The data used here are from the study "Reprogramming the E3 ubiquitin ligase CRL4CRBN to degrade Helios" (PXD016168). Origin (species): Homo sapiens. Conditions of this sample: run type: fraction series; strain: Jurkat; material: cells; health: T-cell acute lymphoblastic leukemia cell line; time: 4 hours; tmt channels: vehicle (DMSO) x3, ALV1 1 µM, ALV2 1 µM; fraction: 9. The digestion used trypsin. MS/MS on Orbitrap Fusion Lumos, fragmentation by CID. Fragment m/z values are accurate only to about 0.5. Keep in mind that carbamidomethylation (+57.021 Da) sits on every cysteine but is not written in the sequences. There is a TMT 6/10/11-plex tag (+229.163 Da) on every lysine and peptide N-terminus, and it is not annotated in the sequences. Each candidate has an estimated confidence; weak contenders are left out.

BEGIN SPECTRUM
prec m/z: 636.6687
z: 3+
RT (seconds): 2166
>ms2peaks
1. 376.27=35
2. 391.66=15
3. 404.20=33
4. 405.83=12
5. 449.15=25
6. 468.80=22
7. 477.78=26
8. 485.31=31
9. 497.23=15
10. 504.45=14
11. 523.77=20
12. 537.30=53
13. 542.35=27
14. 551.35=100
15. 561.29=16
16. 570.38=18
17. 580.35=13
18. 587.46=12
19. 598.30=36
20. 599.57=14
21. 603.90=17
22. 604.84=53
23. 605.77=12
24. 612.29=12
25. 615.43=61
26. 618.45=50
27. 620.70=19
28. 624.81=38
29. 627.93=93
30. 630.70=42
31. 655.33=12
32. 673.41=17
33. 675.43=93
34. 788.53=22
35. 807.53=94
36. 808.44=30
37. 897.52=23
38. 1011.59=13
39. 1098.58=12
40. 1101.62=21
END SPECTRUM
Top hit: APSTSHSGFPPVANGPR
Conf.: fairly high, 90%
Next best: n/a
PTMs: only the fixed ones; Elemental formula: C81[13C]4H131N24[15N]O25; Precursor error: -0.5 ppm; Bonds covered: 6 of 16; From protein: Microtubule-associated protein 1S (MAP1S, Q66K74); Taxon: Homo sapiens
Fragment matches: 551.35 -> b9^2+, 807.53 -> y8, 618.45 -> y12^2+, 630.70 -> precursor-18^3+, 404.20 -> y8^2+, 485.31 -> b3, 808.44 -> y8 isotope, 542.35 -> b9-18^2+, 477.78 -> y9^2+ or b8^2+, 449.15 -> b7^2+, 897.52 -> b7, 468.80 -> b8-18^2+ or y9-18^2+, 1101.62 -> b9, 673.41 -> b5, 504.45 -> y15^3+, 1011.59 -> y10, 1098.58 -> y11, 655.33 -> b5-18, 405.83 -> b6^2+